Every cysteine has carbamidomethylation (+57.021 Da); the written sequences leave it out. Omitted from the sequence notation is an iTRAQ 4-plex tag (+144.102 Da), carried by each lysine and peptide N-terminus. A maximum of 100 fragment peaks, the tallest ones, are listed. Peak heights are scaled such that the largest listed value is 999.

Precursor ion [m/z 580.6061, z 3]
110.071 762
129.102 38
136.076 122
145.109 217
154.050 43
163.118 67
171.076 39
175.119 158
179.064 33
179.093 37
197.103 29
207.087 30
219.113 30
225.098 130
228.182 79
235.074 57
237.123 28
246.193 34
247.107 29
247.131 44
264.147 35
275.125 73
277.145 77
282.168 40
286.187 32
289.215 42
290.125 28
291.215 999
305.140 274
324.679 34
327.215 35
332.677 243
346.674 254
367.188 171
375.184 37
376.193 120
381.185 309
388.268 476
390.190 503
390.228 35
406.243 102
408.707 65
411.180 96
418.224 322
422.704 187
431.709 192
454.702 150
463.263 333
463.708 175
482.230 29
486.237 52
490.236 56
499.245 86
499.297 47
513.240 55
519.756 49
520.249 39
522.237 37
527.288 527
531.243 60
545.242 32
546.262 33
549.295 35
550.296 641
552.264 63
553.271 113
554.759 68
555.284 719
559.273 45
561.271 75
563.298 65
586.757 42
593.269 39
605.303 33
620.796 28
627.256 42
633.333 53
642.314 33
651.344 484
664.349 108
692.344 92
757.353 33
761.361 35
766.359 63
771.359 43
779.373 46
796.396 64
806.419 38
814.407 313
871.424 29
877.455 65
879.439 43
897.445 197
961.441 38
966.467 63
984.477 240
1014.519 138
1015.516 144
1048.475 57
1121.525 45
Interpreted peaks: {"imm. H": 110.071, "imm. Y": 136.076, "tag ion": 145.109, "int(HS-CO)": 197.103, "int(HS-H2O)": 207.087, "int(HS)": 225.098, "int(SM[+15.9949])": 235.074, "int(HH-CO)": 247.131, "int(HH)": 275.125, "a1": 277.145, "y1": 291.215, "b1": 305.140, "b4++": 346.674, "b5-H2O++": 381.185, "b5++": 390.190, "a2": 390.228, "y2": 406.243, "b2": 418.224, "b6-H2O++": 454.702, "y3": 463.263, "b6++": 463.708, "a3": 527.288, "b7++": 545.242, "y4": 550.296, "b3": 555.284, "prec-CH4SO+++": 559.273, "y9-CH4SO++": 561.271, "b8-H2O++": 586.757, "y9++": 593.269, "y5-H2O": 633.333, "y5": 651.344, "a4": 664.349, "b4": 692.344, "b5-H2O": 761.361, "b5": 779.373, "y6-H2O": 796.396, "y6": 814.407, "y7-CH4SO": 897.445, "y7": 961.441, "y8-CH4SO": 984.477, "y8": 1048.475}
Peptide candidates: {"CLHHSM[+15.9949]YTSGDK": "99%"}
Formula: C67[13C]6H114N20[15N]2O23S2
Theoretical neutral mass: 1738.8011 Da
Precursor mass error: -2.6 ppm
Cleavages seen: 11 of 11
From protein: A-kinase anchor protein 4 (Akap4, Q60662)
Location: 246-257
Protein's organism: Mus musculus

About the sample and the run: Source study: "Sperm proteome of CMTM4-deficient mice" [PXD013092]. This sample is of Mus musculus origin. The sample: material: sperm; itraq mix: Cmtm4 knockout and wild type. Peptides were generated by digestion with trypsin. Instrument of acquisition: Q Exactive.